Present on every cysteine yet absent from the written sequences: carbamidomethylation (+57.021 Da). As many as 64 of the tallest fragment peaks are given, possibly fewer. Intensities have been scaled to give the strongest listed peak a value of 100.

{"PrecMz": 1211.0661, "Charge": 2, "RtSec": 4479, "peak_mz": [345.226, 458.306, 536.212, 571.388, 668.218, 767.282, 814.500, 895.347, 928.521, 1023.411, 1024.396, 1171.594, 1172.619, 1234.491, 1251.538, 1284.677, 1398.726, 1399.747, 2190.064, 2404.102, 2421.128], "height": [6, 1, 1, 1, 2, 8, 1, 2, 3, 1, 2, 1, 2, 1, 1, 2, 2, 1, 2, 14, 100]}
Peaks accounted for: 345.226 y3, 458.306 y4, 571.388 y5, 928.521 y8, 1171.594 y10, 1284.677 y11, 1398.726 y12, 2190.064 y18, 668.218 b5, 767.282 b6, 895.347 b7, 1023.411 b8, 2421.128 p, 536.212 int(CEFV)
Peptide: ACCEFVQQNLDQDQNLILGR
Certainty: confident
PTMs: only the fixed ones; Bond coverage: 11 of 19; Observed mass: 2420.118 Da

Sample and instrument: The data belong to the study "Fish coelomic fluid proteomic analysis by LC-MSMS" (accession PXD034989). Protein digestion was performed with trypsin. Instrument for these spectra: timsTOF Pro.